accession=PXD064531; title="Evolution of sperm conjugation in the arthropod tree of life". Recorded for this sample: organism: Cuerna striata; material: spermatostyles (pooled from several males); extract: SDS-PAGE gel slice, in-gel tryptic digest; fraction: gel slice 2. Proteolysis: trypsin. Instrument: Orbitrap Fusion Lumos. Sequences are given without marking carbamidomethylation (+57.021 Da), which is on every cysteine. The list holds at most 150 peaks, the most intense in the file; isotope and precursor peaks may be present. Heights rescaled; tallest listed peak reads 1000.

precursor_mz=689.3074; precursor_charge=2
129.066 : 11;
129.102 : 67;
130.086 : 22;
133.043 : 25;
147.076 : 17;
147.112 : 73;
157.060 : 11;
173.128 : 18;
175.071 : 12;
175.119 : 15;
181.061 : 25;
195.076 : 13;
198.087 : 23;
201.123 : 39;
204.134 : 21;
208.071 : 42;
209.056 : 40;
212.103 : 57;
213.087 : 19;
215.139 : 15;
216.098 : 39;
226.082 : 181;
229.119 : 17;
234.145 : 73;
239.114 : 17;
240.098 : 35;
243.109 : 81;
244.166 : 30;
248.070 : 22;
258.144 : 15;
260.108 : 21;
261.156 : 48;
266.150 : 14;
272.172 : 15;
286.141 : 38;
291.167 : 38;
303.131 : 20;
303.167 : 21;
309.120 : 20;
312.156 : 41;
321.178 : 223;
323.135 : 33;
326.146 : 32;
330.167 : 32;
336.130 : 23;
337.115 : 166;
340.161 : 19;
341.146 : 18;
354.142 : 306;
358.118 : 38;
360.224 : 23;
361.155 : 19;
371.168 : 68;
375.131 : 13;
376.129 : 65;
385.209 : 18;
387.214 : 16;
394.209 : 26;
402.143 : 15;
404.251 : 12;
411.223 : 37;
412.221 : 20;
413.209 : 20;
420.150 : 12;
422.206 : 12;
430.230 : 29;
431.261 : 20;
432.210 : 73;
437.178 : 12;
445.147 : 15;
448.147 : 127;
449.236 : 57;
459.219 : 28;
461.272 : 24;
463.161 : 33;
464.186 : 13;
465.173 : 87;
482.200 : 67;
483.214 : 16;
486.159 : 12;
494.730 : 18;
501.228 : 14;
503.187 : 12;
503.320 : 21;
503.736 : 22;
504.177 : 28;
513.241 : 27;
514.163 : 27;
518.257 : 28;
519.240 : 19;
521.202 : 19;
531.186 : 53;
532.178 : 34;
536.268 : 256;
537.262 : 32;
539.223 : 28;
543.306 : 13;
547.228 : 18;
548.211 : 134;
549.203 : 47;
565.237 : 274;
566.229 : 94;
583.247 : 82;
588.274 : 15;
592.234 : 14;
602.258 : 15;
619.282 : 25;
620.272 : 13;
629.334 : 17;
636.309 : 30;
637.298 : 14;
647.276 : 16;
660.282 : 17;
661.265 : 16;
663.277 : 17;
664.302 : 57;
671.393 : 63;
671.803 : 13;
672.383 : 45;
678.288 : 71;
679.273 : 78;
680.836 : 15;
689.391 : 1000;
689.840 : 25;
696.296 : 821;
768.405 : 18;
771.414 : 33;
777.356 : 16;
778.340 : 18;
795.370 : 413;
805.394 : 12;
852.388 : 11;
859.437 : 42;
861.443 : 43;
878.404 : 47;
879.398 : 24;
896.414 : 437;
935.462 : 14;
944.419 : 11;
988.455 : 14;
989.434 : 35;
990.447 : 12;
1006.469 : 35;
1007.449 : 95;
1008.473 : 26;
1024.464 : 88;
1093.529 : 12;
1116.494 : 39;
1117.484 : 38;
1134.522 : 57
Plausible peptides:
1) [Gln->pyro-Glu]-QNQQTVCSQSSK (prob. 99%)
Mods: cyclisation to pyroglutamate on the N-terminus | Chemical formula: C53H88N18O23S | Theoretical neutral mass: 1376.5990 Da | Mass error: +0.9 ppm | Cleavages seen: 10 of 11 | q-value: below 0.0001 | Residues the ladder does not order: Q1-N2
Fragment matches: y1-H2O (129.102), y1-NH3 (130.086), immonium C(cam) (133.043), internal-SS-CO (147.076), y1 (147.112), internal-SS-H2O (157.060), internal-TV-CO (173.128), internal-SS (175.071), a2 (198.087), internal-TV (201.123), b2-H2O (208.071), b2-NH3 (209.056), internal-SQ (216.098), b2 (226.082), y2 (234.145), internal-NQ (243.109), internal-CS (248.070), internal-VC (260.108), internal-SQS (303.131), y3-H2O (303.167), y3 (321.178), a3 (326.146), b3-H2O (336.130), b3-NH3 (337.115), b3 (354.142), internal-CSQ-H2O (358.118), internal-TVC (361.155), internal-NQQ (371.168), internal-CSQ (376.129), y4-NH3 (432.210), y4 (449.236), internal-CSQS (463.161), b4-H2O (464.186), b4-NH3 (465.173), b4 (482.200), y9-H2O^2 (503.736), y5-H2O (518.257), y5-NH3 (519.240), y5 (536.268), b5-H2O (565.237), b5 (583.247), b6-H2O (664.302), y6-H2O (678.288), y6-NH3 (679.273), y6 (696.296), y7-H2O (777.356), y7-NH3 (778.340), y7 (795.370), y8-H2O (878.404), y8 (896.414), y9-H2O (1006.469), y9-NH3 (1007.449), y9 (1024.464), y10-H2O (1134.522)